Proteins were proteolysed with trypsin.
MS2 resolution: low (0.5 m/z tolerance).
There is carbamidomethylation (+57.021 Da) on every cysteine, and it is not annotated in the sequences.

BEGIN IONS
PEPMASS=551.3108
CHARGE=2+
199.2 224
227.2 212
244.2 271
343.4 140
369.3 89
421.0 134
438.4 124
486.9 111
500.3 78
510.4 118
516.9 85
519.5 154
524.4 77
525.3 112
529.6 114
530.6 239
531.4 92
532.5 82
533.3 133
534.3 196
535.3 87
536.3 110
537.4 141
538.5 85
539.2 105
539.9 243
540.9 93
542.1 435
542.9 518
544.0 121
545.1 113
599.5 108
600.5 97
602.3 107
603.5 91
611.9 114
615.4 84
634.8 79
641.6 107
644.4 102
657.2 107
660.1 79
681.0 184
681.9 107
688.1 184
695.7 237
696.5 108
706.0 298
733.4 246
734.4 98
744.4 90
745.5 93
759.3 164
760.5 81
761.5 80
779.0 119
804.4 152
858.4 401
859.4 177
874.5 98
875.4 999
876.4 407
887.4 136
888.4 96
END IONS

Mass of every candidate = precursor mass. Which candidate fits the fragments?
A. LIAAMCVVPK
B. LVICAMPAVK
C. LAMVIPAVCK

A: LIAAMCVVPK. Totals of matched b and y ions: 13 for A, 2 for B and 1 for C.

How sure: very strong, 99%
Explained peaks: y8 875.4, precursor-H2O++ 542.1, y8 isotope 876.4, b8 858.4, y2 244.2, y6 733.4, a2 199.2, b2 227.2, b8 isotope 859.4, b7 759.3, y7 804.4, y3 343.4, y8++ 438.4, y5 602.3, y6 isotope 734.4, b4 369.3, b7 isotope 760.5, b6 660.1, b5 500.3